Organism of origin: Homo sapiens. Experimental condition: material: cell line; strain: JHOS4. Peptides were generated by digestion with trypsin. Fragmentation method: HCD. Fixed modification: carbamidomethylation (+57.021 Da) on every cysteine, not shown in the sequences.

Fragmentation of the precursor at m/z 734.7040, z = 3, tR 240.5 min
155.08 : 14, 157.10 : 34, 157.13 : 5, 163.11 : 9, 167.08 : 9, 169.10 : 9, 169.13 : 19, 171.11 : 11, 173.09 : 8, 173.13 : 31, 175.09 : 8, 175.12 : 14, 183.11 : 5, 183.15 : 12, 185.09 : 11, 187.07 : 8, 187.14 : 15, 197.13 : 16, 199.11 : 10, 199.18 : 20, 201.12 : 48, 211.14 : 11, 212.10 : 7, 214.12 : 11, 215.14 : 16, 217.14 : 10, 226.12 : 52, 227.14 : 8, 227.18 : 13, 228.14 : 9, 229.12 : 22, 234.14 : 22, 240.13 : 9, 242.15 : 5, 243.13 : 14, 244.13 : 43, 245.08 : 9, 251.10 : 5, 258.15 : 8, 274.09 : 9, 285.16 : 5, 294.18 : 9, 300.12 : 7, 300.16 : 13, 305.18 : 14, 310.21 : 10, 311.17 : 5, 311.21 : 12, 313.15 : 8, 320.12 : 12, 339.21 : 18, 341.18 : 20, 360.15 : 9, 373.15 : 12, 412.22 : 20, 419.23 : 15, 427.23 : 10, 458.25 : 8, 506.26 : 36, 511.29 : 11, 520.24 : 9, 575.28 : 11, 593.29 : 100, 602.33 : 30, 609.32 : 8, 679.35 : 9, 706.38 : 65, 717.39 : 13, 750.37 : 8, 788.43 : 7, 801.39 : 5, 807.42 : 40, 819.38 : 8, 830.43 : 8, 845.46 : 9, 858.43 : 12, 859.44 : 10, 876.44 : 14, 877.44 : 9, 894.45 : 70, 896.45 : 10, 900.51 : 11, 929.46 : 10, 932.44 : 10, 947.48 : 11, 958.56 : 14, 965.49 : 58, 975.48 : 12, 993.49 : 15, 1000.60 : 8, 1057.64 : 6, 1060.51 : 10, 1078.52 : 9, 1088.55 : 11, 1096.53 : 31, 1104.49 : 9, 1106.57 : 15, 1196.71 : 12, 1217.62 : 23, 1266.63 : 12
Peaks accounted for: b_2 157.10, internal GL 171.11, internal SL-CO 173.13, internal SL-H2O 183.11, internal EG 187.07, internal TI-CO 187.14, internal TI-H2O 197.13, internal SL 201.12, internal TI 215.14, b_3-H2O 226.12, y_2 234.14, internal LE 243.13, b_3 244.13, internal SY 251.10, internal LEG 300.16, y_3 305.18, b_4-H2O 339.21, internal SSNA 360.15, y_4 419.23, y_5 506.26, y_6-H2O 575.28, y_6 593.29, y_7 706.38, b_8 807.42, y_9-H2O 876.44, y_9 894.45, y_10-H2O 947.48, y_10 965.49, b_10-H2O 975.48, b_10 993.49, y_11-H2O 1078.52, b_11-H2O 1088.55, y_11 1096.53, b_11 1106.57, y_13 1266.63
Shortlist:
1. GVSLSSYLEGLMASTISSNASK: 99%
Calculated monoisotopic mass: 2201.0886 Da | Precursor mass error: +0.7 ppm | Share of listed intensity explained: 56% | Bonds covered: 14 of 21 | Organism: Homo sapiens | Precursor neutral mass: 2201.090 Da